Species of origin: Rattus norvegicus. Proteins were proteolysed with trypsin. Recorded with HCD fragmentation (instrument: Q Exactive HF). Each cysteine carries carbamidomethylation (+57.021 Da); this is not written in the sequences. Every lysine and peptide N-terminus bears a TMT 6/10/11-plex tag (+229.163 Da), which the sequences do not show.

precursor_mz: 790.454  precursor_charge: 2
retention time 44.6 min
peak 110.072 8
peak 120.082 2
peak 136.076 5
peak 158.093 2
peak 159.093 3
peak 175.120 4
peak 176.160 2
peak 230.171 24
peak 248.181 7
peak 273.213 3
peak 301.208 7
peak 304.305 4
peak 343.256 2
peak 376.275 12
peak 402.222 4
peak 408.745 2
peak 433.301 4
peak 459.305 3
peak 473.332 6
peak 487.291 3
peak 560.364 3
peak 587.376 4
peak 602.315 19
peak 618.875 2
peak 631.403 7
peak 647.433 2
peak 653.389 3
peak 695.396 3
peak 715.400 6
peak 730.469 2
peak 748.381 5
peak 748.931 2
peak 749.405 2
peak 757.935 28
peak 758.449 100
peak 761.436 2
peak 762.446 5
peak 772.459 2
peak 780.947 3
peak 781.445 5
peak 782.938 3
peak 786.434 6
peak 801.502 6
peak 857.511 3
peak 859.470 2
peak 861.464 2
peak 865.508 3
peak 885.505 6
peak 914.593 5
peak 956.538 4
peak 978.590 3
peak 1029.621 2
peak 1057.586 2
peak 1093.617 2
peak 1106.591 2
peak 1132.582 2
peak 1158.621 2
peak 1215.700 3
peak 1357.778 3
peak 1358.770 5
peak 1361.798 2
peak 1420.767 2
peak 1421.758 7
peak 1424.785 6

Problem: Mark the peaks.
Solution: y1 +K at 376.275; y4 +ATM[Oxidation] at 695.396; y6 +AV at 865.508; y7 +I at 978.590; y8 +D at 1093.617; b1 +A at 301.208; b2 +W at 487.291; b3 +D at 602.315; b4 +I at 715.400; b5 +A at 786.434; b6 +V at 885.505; b7 +A at 956.538; b8 +T at 1057.586; y3-CH4SO at 560.364; y4-CH4SO at 631.403; y5-CH4SO at 730.469; y6-CH4SO at 801.502; y7-CH4SO at 914.593; y8-CH4SO at 1029.621; y9-CH4SO at 1215.700; a1 at 273.213; a6 at 857.511; p-CH4SO++ at 758.449; p-H2O++ at 781.445; immonium W at 159.093; tag ion at 230.171

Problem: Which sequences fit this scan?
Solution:
1) AWDIAVATM[Oxidation]K, probability 99%

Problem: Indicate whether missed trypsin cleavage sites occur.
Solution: Missed cleavages: none.

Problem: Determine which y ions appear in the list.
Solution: y1, y4, y6, y7 and y8.

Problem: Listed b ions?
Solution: b1, b2, b3, b4, b5, b6, b7 and b8.